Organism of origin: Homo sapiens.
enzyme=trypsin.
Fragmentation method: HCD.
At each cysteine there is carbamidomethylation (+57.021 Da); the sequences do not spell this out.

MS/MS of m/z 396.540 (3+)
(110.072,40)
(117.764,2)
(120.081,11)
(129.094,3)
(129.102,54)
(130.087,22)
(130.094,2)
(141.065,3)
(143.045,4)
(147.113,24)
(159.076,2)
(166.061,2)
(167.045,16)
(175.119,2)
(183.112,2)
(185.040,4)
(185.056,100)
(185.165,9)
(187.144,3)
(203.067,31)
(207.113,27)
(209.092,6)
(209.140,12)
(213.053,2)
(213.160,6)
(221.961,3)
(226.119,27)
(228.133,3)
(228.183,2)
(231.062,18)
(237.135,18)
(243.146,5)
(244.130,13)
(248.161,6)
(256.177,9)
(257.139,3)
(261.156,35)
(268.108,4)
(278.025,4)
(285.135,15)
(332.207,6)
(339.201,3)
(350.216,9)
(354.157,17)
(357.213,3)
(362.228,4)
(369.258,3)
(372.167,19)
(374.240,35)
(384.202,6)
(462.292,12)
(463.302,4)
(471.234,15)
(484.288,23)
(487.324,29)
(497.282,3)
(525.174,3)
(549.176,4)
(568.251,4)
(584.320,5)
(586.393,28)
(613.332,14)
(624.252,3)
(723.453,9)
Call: DDSFHVILNK (confidence 99%)
Intensity explained: 53% | Backbone bonds with an ion: 7 of 9 | Species: Homo sapiens | Measured neutral mass: 1186.598 Da | Order taken from the database: S3-F4
Annotation: 110.07 [imm. H], 120.08 [imm. F], 129.10 [y(1)-18], 130.09 [y(1)-17], 147.11 [y(1)], 203.07 [a(2)], 213.05 [b(2)-18], 231.06 [b(2)], 243.15 [y(2)-18], 244.13 [y(2)-17], 261.16 [y(2)], 350.22 [int. HVI], 354.16 [int. SFH-18], 357.21 [y(3)-17], 362.23 [y(6)^2], 372.17 [int. SFH], 374.24 [y(3)], 384.20 [int. FHV], 463.30 [int. HVIL], 471.23 [int. SFHV], 487.32 [y(4)], 586.39 [y(5)], 723.45 [y(6)]